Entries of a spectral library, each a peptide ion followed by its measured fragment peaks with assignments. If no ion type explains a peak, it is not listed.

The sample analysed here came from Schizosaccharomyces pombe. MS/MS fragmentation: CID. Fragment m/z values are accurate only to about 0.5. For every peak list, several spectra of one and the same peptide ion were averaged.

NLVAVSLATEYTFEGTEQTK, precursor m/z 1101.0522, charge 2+
- 505.3 : 16 y4
- 606.3 : 16 y5
- 663.3 : 66 y6
- 679.3 : 10 b7-H2O
- 751.5 : 14 b8-NH3
- 768.5 : 15 b8
- 774.4 : 21 y7-H2O
- 792.4 : 54 y7
- 851.5 : 14 b9-H2O
- 869.5 : 10 b9
- 939.4 : 71 y8
- 940.5 : 12 y8 iso1
- 980.4 : 57 b10-H2O
- 998.5 : 25 b10
- 1022.5 : 14 y9-H2O
- 1040.4 : 50 y9
- 1041.5 : 11 y9 iso1
- 1143.5 : 15 b11-H2O
- 1161.6 : 28 b11
- 1203.5 : 100 y10
- 1204.5 : 23 y10 iso1
- 1262.5 : 41 b12
- 1263.6 : 11 b12 iso1
- 1332.5 : 24 y11
- 1391.6 : 35 b13-H2O
- 1392.6 : 12 b13-H2O iso1
- 1409.6 : 20 b13
- 1433.6 : 38 y12
- 1434.6 : 12 y12 iso1
- 1486.6 : 24 y13-H2O
- 1487.7 : 11 y13-H2O iso1
- 1504.7 : 30 y13
- 1520.7 : 19 b14-H2O
- 1538.6 : 65 b14
- 1539.7 : 22 b14 iso1
- 1595.7 : 19 b15
- 1678.8 : 12 b16-H2O
- 1696.7 : 25 b16
- 1697.8 : 9 b16 iso1
- 1704.7 : 15 y15
- 1825.8 : 17 b17
- 1953.9 : 21 b18
- 1954.9 : 9 b18 iso1
Reliability: very high

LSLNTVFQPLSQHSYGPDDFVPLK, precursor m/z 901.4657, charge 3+
- 357.3 : 5 y3
- 603.4 : 4 y5
- 610.3 : 9 b6-H2O
- 795.4 : 3 y14++
- 829.1 : 20 y22-H2O+++ or y22-NH3+++
- 834.9 : 3 y22+++
- 852.2 : 2 y15++
- 955.4 : 9 y17-H2O++
- 964.6 : 7 y17++
- 987.4 : 6 y9
- 1029.0 : 4 y18-H2O++
- 1038.2 : 100 y18++
- 1087.8 : 15 y19++
- 1129.2 : 2 y20-H2O++
- 1138.0 : 11 y20++
- 1150.5 : 3 y10
- 1151.4 : 2 y10 iso1
- 1173.5 : 2 b21++
- 1195.3 : 16 y21++
- 1237.6 : 2 y11
- 1251.5 : 2 y22++
- 1295.4 : 2 y23++
Reliability: very high

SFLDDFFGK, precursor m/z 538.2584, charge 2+
- 207.1 : 28 a2
- 235.2 : 20 b2
- 348.3 : 6 b3
- 498.4 : 6 y4
- 613.3 : 9 y5
- 728.3 : 33 y6
- 729.3 : 7 y6 iso1
- 841.4 : 100 y7
- 842.3 : 11 y7 iso1
Reliability: very high